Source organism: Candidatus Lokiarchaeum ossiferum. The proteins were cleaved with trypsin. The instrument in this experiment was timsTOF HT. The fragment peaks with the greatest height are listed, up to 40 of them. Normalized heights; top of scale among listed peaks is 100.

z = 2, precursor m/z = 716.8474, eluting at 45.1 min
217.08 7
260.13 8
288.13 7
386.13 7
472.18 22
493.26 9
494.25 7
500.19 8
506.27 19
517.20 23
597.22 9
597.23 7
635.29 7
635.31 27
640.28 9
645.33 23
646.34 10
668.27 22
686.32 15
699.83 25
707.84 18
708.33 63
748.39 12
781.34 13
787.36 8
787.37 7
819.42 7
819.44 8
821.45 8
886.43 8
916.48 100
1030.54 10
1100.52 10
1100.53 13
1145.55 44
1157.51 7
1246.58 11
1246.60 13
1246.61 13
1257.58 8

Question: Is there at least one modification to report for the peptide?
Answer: No, nothing to report.

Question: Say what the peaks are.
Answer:
- 506.27: y4
- 635.31: y5 +E
- 748.39: y6 +L
- 819.42: y7 +A
- 916.48: y8 +P
- 1030.54: y9 +N
- 1145.55: y10 +D
- 1246.60: y11 +T
- 288.13: b2 +WT
- 517.20: b4 +DN
- 1157.51: b10
- 500.19: b4-NH3
- 597.23: b5-NH3
- 668.27: b6-NH3
- 781.34: b7-NH3
- 707.84: precursor-H2O^2
- 708.33: precursor-NH3^2

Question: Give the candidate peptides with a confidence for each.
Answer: {"WTDNPALEMVEK": 0.99}

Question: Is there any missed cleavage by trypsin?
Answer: Zero missed sites.

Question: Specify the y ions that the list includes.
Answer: y4, y5, y6, y7, y8, y9, y10 and y11.